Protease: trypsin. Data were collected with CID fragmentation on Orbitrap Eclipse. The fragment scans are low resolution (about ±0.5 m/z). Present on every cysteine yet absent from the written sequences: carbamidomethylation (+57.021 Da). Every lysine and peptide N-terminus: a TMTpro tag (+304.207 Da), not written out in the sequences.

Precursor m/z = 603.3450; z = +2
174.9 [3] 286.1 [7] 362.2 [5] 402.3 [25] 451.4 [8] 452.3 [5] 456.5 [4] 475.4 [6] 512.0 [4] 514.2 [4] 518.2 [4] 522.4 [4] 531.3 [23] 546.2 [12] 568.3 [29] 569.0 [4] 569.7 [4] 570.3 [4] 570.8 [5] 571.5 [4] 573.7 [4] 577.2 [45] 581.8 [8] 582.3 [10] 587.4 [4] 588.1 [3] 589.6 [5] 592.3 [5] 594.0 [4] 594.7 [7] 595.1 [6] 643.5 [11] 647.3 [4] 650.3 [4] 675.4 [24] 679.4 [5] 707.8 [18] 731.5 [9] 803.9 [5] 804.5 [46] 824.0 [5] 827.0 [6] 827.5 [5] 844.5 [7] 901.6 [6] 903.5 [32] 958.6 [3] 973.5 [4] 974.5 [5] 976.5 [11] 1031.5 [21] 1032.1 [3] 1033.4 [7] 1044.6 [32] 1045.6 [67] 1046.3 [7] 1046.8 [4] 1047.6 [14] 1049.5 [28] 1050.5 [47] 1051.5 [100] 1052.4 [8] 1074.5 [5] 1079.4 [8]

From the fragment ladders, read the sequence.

Converting the precursor at m/z 603.3450 (2+) to neutral mass gives 1204.675 Da.

y ladder, read from the C-terminal end, beginning with water plus a proton (19.018):
y 402.3: +383.3 = residues left unassigned
y 531.3: +129.0 = E
y 731.5: +200.2 = a gap consistent with A + E, or L/I + S, or T + V
y 844.5: +113.0 = L/I
From the final y ion to the full peptide (MH+): 361.2 = G with the terminal +304.21

The b ions, taken from the N-terminus, build up from a proton (1.007):
b1 362.2: +361.2 = G with the terminal +304.21
b2 475.4: +113.2 = L/I
b3 546.2: +70.8 = A
b4 675.4: +129.2 = E
b5 804.5: +129.1 = E
b6 903.5: +99.0 = V
b7 1031.5: +128.0 = Q
MH+ minus water minus the last b ion: 156.2 = R

The matching sequence is GLAEEVQR, which has a calculated mass of 1204.674 Da. Telling L from I takes more than these masses.

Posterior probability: 99%
Fragment assignments: y2-NH3 286.1 | b1 362.2 | y3 402.3 | b2 475.4 | y4-NH3 514.2 | y4 531.3 | b3 546.2 | b4 675.4 | y6 731.5 | b5 804.5 | y7 844.5 | b6 903.5 | b7 1031.5